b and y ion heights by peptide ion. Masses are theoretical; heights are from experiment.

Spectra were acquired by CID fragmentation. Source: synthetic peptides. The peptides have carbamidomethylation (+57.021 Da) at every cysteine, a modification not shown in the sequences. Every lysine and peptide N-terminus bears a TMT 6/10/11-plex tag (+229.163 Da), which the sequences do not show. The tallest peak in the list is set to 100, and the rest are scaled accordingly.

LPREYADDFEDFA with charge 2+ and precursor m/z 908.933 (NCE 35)
- 343.25(15) (b1)
- 481.19(2) (y4)
- 537.79(22) (b7^2)
- 595.31(39) (b8^2)
- 596.41(6) (b3)
- 628.26(2) (y5)
- 668.84(3) (b9^2)
- 689.28(3) (y11^2)
- 725.45(4) (b4)
- 733.36(17) (b10^2)
- 737.81(17) (y12^2)
- 743.29(5) (y6)
- 790.88(100) (b11^2)
- 858.32(5) (y7)
- 864.41(23) (b12^2)
- 888.51(3) (b5)
- 959.55(2) (b6)
- 1074.58(4) (b7)
- 1092.42(2) (y9)
- 1189.61(5) (b8)
- 1336.67(1) (b9)
- 1377.56(1) (y11)
- 1465.72(1) (b10)
- 1474.61(26) (y12)

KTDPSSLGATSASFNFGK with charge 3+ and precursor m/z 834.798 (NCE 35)
- 344.74(2) (b2^2)
- 376.28(10) (y1)
- 402.26(100) (b3^2)
- 433.30(27) (y2)
- 494.30(2) (b5^2)
- 537.81(11) (b6^2)
- 543.79(1) (y8^2)
- 580.37(27) (y3)
- 587.43(3) (b1)
- 594.32(16) (y9^2)
- 622.87(20) (b8^2)
- 629.84(3) (y10^2)
- 658.35(46) (y11^2)
- 688.48(4) (b2)
- 694.41(36) (y4)
- 708.91(46) (b10^2)
- 714.89(1) (y12^2)
- 752.42(34) (b11^2)
- 758.40(2) (y13^2)
- 787.94(24) (b12^2)
- 801.92(4) (y14^2)
- 803.50(49) (b3)
- 841.48(23) (y5)
- 850.45(3) (y15^2)
- 900.56(1) (b4)
- 904.99(15) (b14^2)
- 928.51(40) (y6)
- 958.48(1) (y17^2)
- 962.01(12) (b15^2)
- 987.59(3) (b5)
- 999.55(19) (y7)
- 1035.55(33) (b16^2)
- 1064.06(12) (b17^2)
- 1074.62(3) (b6)
- 1086.58(20) (y8)
- 1187.63(15) (y9)
- 1244.73(3) (b8)
- 1258.66(3) (y10)
- 1315.76(13) (b9)
- 1416.81(2) (b10)
- 1503.84(1) (b11)
- 1515.80(2) (y13)
- 1699.89(17) (y15)

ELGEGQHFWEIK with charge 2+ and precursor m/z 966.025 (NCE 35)
- 359.21(35) (b1)
- 376.28(54) (y1)
- 472.30(20) (b2)
- 489.36(63) (y2)
- 490.75(9) (b7^2)
- 529.32(22) (b3)
- 544.81(2) (y6^2)
- 564.29(4) (b8^2)
- 618.40(42) (y3)
- 657.33(4) (b9^2)
- 658.36(63) (b4)
- 701.87(4) (y9^2)
- 715.38(23) (b5)
- 721.85(34) (b10^2)
- 730.38(10) (y10^2)
- 778.39(17) (b11^2)
- 786.92(33) (y11^2)
- 804.48(100) (y4)
- 843.44(75) (b6)
- 951.55(63) (y5)
- 980.50(46) (b7)
- 1088.61(70) (y6)
- 1127.57(42) (b8)
- 1216.67(10) (y7)
- 1273.69(53) (y8)
- 1313.65(29) (b9)
- 1402.73(12) (y9)
- 1442.69(51) (b10)
- 1459.75(39) (y10)
- 1555.77(49) (b11)
- 1572.84(23) (y11)

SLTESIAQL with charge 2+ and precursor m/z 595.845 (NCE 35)
- 260.16(21) (y2)
- 331.20(21) (y3)
- 430.29(66) (b2)
- 444.28(4) (y4)
- 531.31(30) (y5)
- 660.36(12) (y6)
- 747.41(21) (b5)
- 761.40(1) (y7)
- 860.49(100) (b6)
- 931.53(61) (b7)
- 1059.59(3) (b8)

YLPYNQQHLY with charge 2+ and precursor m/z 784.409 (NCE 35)
- 393.23(6) (b1)
- 432.22(6) (y3)
- 506.32(15) (b2)
- 560.28(3) (y4)
- 603.37(3) (b3)
- 637.33(100) (b8^2)
- 693.87(100) (b9^2)
- 766.43(10) (b4)
- 802.38(1) (y6)
- 880.48(5) (b5)
- 965.45(1) (y7)
- 1008.54(7) (b6)
- 1062.50(10) (y8)
- 1136.59(27) (b7)
- 1175.58(2) (y9)
- 1273.65(1) (b8)

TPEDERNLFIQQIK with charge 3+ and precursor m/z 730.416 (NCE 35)
- 331.22(11) (b1)
- 376.28(11) (y1)
- 479.25(2) (b6^2)
- 489.36(8) (y2)
- 536.27(2) (b7^2)
- 557.31(4) (b3)
- 592.81(1) (b8^2)
- 617.42(7) (y3)
- 666.34(4) (b9^2)
- 672.34(67) (b4)
- 694.93(17) (y9^2)
- 722.89(2) (b10^2)
- 745.48(6) (y4)
- 759.45(100) (y10^2)
- 786.91(4) (b11^2)
- 801.38(5) (b5)
- 816.97(6) (y11^2)
- 850.94(8) (b12^2)
- 858.56(6) (y5)
- 907.49(6) (b13^2)
- 930.01(51) (y13^2)
- 1005.63(3) (y6)
- 1118.71(2) (y7)
- 1232.76(2) (y8)

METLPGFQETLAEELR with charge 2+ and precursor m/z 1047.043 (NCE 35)
- 361.21(6) (b1)
- 417.25(2) (y3)
- 490.25(23) (b2)
- 546.29(2) (y4)
- 591.30(31) (b3)
- 617.33(2) (y5)
- 695.35(1) (y12^2)
- 704.39(40) (b4)
- 730.41(3) (y6)
- 801.44(2) (b5)
- 831.46(10) (y7)
- 858.46(3) (b6)
- 960.50(4) (y8)
- 1005.53(6) (b7)
- 1088.56(5) (y9)
- 1133.59(4) (b8)
- 1235.63(4) (y10)
- 1262.63(5) (b9)
- 1292.65(7) (y11)
- 1363.68(2) (b10)
- 1389.70(100) (y12)
- 1476.76(3) (b11)
- 1502.78(9) (y13)
- 1547.80(3) (b12)
- 1603.83(11) (y14)
- 1676.84(3) (b13)
- 1732.88(6) (y15)
- 1805.88(4) (b14)
- 1918.97(3) (b15)

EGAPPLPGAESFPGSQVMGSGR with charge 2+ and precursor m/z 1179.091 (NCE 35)
- 359.21(4) (b1)
- 376.19(4) (y4)
- 416.23(14) (b2)
- 487.27(41) (b3)
- 507.23(4) (y5)
- 561.77(2) (y11^2)
- 584.32(11) (b4)
- 605.29(2) (y12^2)
- 606.30(4) (y6)
- 669.81(2) (y13^2)
- 681.38(3) (b5)
- 705.33(1) (y14^2)
- 734.36(1) (y7)
- 782.36(3) (y16^2)
- 794.46(41) (b6)
- 821.39(5) (y8)
- 838.91(3) (y17^2)
- 878.41(5) (y9)
- 891.51(2) (b7)
- 935.96(78) (y19^2)
- 948.54(4) (b8)
- 971.48(2) (y20^2)
- 975.47(44) (y10)
- 999.99(2) (y21^2)
- 1019.57(8) (b9)
- 1122.54(9) (y11)
- 1148.61(18) (b10)
- 1209.57(21) (y12)
- 1235.65(9) (b11)
- 1338.61(5) (y13)
- 1382.72(18) (b12)
- 1409.65(4) (y14)
- 1466.67(8) (y15)
- 1479.77(2) (b13)
- 1536.79(3) (b14)
- 1563.72(100) (y16)
- 1623.82(4) (b15)
- 1676.81(3) (y17)
- 1773.86(14) (y18)
- 1850.95(3) (b17)
- 1870.91(60) (y19)
- 1941.95(2) (y20)
- 1981.99(5) (b18)
- 1998.97(8) (y21)

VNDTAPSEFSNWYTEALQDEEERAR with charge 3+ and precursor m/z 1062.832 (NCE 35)
- 329.24(4) (b1)
- 395.20(19) (y6^2)
- 402.26(3) (y3)
- 443.28(4) (b2)
- 452.71(3) (y7^2)
- 531.30(6) (y4)
- 558.31(39) (b3)
- 573.28(4) (y9^2)
- 608.80(19) (y10^2)
- 659.36(10) (b4)
- 660.34(7) (y5)
- 723.84(1) (y12^2)
- 730.39(28) (b5)
- 789.38(20) (y6)
- 805.38(4) (y13^2)
- 827.45(2) (b6)
- 898.42(3) (y14^2)
- 904.41(5) (y7)
- 955.44(4) (y15^2)
- 998.95(4) (y16^2)
- 1043.52(14) (b8)
- 1072.49(4) (y17^2)
- 1137.01(2) (y18^2)
- 1180.52(2) (y19^2)
- 1190.59(3) (b9)
- 1216.59(4) (y10)
- 1229.05(30) (y20^2)
- 1264.57(10) (y21^2)
- 1277.62(3) (b10)
- 1315.09(100) (y22^2)
- 1372.61(6) (y23^2)
- 1391.66(11) (b11)
- 1429.63(16) (y24^2)
- 1446.68(2) (y12)
- 1471.17(3) (b23^2)
- 1506.69(10) (b24^2)
- 1577.74(3) (b12)
- 1609.75(1) (y13)
- 1740.81(2) (b13)
- 1795.82(1) (y14)
- 1841.85(1) (b14)
- 1970.90(4) (b15)

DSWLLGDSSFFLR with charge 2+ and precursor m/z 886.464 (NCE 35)
- 345.20(14) (b1)
- 432.23(10) (b2)
- 435.27(2) (y3)
- 582.34(3) (y4)
- 618.31(22) (b3)
- 669.37(4) (y5)
- 731.39(37) (b4)
- 756.40(100) (y6)
- 844.48(28) (b5)
- 871.43(11) (y7)
- 901.50(5) (b6)
- 928.45(30) (y8)
- 1016.53(73) (b7)
- 1041.54(26) (y9)
- 1103.56(3) (b8)
- 1154.62(17) (y10)
- 1190.59(4) (b9)
- 1337.66(5) (b10)
- 1340.70(8) (y11)
- 1427.73(18) (y12)
- 1484.73(5) (b11)
- 1597.81(5) (b12)

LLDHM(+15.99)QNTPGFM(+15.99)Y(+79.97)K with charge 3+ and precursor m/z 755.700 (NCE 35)
- 343.25(2) (b1)
- 354.72(3) (b4^2)
- 376.28(17) (y1)
- 383.67(1) (y3^2)
- 428.23(4) (b5^2)
- 456.34(4) (b2)
- 457.21(4) (y4^2)
- 485.72(4) (y5^2)
- 492.26(11) (b6^2)
- 534.25(100) (y6^2)
- 549.28(21) (b7^2)
- 571.37(14) (b3)
- 584.77(16) (y7^2)
- 599.81(27) (b8^2)
- 619.31(8) (y2)
- 641.79(5) (y8^2)
- 648.33(6) (b9^2)
- 676.85(4) (b10^2)
- 705.82(7) (y9^2)
- 708.42(25) (b4)
- 766.34(8) (y3)
- 779.34(4) (y10^2)
- 823.90(4) (b12^2)
- 847.87(8) (y11^2)
- 855.46(6) (b5)
- 905.38(2) (y12^2)
- 913.41(6) (y4)
- 945.41(5) (b13^2)
- 961.92(2) (y13^2)
- 970.43(10) (y5)
- 983.52(4) (b6)
- 1067.48(35) (y6)
- 1097.56(7) (b7)
- 1168.53(5) (y7)
- 1198.61(16) (b8)
- 1282.57(5) (y8)
- 1352.68(2) (b10)